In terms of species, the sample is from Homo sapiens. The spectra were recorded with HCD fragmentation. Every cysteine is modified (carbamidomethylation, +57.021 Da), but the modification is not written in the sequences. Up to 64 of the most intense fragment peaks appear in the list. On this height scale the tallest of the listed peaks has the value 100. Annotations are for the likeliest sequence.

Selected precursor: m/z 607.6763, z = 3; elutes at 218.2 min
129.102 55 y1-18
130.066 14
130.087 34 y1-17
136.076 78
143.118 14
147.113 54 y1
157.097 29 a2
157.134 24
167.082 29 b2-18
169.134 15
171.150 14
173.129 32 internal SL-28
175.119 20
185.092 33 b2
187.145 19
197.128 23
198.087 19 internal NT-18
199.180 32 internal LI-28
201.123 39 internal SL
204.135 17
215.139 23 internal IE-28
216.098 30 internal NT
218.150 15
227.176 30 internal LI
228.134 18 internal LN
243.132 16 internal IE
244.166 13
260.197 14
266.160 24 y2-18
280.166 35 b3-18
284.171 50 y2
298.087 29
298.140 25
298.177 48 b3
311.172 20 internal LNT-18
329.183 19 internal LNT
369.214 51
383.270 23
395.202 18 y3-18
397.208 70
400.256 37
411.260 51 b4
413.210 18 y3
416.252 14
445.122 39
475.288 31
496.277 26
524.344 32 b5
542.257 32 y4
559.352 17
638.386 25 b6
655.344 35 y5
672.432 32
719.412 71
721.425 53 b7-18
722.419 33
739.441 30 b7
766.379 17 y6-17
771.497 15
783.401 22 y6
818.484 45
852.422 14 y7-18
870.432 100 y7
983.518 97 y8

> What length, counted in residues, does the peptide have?
The peptide is 16 residues long.

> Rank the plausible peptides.
1. PSLILNTVLSQIEEHK | 99%